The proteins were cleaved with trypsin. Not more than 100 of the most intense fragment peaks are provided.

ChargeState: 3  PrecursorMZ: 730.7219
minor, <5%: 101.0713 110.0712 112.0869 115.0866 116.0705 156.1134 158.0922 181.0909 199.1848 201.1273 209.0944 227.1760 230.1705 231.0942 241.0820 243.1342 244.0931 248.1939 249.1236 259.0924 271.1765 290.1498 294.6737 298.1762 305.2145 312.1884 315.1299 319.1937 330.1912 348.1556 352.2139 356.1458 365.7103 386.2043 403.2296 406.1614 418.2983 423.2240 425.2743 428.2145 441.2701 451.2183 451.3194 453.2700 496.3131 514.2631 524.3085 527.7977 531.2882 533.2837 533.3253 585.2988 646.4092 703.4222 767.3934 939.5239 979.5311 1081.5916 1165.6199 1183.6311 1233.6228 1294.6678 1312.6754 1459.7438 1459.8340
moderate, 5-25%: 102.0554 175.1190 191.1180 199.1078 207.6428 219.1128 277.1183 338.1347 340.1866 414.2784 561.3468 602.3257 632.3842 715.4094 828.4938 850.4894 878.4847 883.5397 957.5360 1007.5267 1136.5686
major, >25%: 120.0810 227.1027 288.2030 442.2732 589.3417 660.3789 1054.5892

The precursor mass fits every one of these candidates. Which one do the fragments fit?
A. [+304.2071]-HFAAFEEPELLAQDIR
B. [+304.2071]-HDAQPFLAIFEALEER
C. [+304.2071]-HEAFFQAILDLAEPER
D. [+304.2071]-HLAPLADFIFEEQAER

The peptide is [+304.2071]-HFAAFEEPELLAQDIR (A).

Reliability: firm, 99%
Peak labels:
b3: 660.38
immonium F: 120.08
b2: 589.34
y2: 288.20
b1: 442.27
y9: 1054.59
internal-EP: 227.10
y5: 602.33
y7: 828.49
y1: 175.12
y6: 715.41
internal-PEL: 340.19
a5: 850.49
b6: 1007.53
internal-EP-28: 199.11
b5: 878.48
a3: 632.38
a2: 561.35
a1: 414.28
y8: 957.54
b7: 1136.57
internal-FE: 277.12
internal-FA: 219.11
immonium E: 102.06
internal-EEP-18: 338.13
internal-FA-28: 191.12
y10: 1183.63
y4: 531.29
internal-FE-28: 249.12
a6: 979.53
internal-AQD: 315.13
y11: 1312.68
y2-17: 271.18
internal-EE: 259.09
y3: 403.23
internal-FEE: 406.16
whole tag: 305.21
y1-17: 158.09
internal-LAQD: 428.21
y10-18: 1165.62
internal-FAA: 290.15
internal-PELL: 453.27
y8-18: 939.52
internal-EE-18: 241.08
immonium H: 110.07
internal-EEP: 356.15
y5-17: 585.30
internal-LL: 227.18
internal-AFE: 348.16
internal-QD: 244.09
internal-EL: 243.13
y4-17: 514.26
y9^2: 527.80
y3-17: 386.20
internal-PELLA: 524.31
b8: 1233.62
y12: 1459.74
immonium R-17: 112.09
y11-18: 1294.67
immonium Q: 101.07